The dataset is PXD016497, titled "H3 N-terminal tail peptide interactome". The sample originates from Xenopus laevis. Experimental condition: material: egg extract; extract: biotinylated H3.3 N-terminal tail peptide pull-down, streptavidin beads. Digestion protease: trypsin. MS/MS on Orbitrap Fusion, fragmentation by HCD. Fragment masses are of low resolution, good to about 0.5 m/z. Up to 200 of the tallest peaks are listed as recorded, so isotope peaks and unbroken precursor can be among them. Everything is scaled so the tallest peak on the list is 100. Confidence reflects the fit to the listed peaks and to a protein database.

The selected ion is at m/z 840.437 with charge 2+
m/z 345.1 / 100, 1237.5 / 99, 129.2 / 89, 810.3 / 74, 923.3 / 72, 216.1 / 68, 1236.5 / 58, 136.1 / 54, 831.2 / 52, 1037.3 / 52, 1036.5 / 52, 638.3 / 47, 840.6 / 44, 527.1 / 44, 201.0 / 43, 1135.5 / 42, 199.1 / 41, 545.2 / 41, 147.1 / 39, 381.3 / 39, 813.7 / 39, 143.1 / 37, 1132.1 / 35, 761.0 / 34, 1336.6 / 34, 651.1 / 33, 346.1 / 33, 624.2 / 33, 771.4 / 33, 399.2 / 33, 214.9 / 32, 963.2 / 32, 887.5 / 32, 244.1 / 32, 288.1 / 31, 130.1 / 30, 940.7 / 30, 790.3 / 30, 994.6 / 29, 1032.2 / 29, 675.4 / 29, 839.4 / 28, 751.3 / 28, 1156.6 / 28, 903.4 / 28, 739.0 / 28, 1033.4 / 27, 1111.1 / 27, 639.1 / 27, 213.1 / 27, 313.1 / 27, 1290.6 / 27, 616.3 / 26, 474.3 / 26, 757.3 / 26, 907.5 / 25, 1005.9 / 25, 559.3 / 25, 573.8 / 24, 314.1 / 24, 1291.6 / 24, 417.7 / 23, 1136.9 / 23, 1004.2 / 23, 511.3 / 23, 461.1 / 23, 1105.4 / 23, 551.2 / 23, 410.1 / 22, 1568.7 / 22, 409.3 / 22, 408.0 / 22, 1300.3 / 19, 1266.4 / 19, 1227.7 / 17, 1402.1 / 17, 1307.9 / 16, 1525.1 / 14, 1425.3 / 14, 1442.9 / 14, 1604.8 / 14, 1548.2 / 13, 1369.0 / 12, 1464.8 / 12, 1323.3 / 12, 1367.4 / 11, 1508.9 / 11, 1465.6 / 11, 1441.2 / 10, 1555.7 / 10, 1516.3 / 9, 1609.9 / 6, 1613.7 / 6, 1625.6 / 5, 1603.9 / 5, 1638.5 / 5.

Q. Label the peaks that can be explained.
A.
  147.1 y1
  551.2 y4
  638.3 y5
  810.3 y7
  923.3 y8
  1036.5 y9
  1135.5 y10
  1236.5 y11
  1464.8 y13
  216.1 b2
  345.1 b3
  545.2 b5
  757.3 b7
  559.3 y10-H2O²⁺
  199.1 b2-NH3
  527.1 b5-H2O
  616.3 a6
  831.2 precursor-H2O²⁺
  1465.6 y13+i

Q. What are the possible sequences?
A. TNEVTVLLGDSWFAK 99%

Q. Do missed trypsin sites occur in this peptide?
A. Count: 0.